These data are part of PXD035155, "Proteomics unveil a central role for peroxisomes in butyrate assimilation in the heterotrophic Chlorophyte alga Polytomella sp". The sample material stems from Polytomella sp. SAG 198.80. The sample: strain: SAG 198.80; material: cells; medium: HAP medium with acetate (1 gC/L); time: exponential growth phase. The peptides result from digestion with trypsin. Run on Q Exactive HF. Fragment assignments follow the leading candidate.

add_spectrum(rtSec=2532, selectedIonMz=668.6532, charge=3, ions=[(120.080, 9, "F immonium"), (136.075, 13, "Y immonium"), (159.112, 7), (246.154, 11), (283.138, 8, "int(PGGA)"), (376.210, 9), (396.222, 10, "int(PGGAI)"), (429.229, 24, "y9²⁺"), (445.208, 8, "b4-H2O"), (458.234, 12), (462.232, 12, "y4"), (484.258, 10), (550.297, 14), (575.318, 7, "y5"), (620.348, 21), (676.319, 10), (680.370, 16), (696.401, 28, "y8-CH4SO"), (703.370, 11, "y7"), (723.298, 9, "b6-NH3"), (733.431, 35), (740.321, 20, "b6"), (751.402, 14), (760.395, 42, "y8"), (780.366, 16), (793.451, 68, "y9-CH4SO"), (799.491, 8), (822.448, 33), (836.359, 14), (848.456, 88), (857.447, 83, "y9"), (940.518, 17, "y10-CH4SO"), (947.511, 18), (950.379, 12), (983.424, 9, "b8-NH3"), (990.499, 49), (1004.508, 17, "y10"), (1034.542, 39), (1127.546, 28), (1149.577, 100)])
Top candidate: EGLYYNPYFPGGAIAM[Oxidation]PK (confidence 90%)
Modified residues: oxidation on M16 | Formula: C95H134N20O26S | Calculated monoisotopic mass: 2002.9499 Da | Precursor error: -6.0 ppm | Cleavages seen: 7 of 17 | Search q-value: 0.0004 | Protein: Cytochrome c domain-containing protein (PPAR00522_LOCUS13016, A0A7S0V9L0) | Protein positions: 213-230 | Stretches of unproven order: E1-N6, P7-Y8, G12-A13, A15-K18